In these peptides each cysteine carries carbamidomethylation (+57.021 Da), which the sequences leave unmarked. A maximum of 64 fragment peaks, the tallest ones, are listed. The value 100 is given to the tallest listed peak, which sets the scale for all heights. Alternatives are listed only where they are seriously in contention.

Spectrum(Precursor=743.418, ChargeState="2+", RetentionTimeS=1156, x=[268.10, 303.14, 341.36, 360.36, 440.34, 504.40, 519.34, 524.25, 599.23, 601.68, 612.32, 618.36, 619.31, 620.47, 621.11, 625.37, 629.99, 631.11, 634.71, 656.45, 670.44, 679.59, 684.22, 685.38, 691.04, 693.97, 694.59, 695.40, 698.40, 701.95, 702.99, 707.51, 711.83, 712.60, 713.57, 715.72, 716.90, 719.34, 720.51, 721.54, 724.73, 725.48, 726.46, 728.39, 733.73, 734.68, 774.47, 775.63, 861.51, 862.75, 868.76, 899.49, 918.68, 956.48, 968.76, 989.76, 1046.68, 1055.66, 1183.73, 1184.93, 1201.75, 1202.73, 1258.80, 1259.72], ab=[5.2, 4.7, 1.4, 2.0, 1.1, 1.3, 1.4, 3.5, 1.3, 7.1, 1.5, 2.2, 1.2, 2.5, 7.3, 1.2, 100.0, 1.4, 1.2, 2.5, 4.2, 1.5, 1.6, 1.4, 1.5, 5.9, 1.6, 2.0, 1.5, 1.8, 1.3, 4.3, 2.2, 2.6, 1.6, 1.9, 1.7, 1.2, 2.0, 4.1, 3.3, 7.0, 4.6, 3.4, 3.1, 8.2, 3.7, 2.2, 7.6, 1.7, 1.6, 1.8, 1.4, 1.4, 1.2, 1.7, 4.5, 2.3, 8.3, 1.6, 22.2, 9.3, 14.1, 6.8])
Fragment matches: no assignments
Proposed peptide: unidentified
Observed mass: 1484.821 Da

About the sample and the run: Biological source: Mus musculus. Protein digestion was performed with trypsin. Instrument: LTQ Orbitrap Elite; fragmentation: CID. Fragment m/z values are accurate only to about 0.5.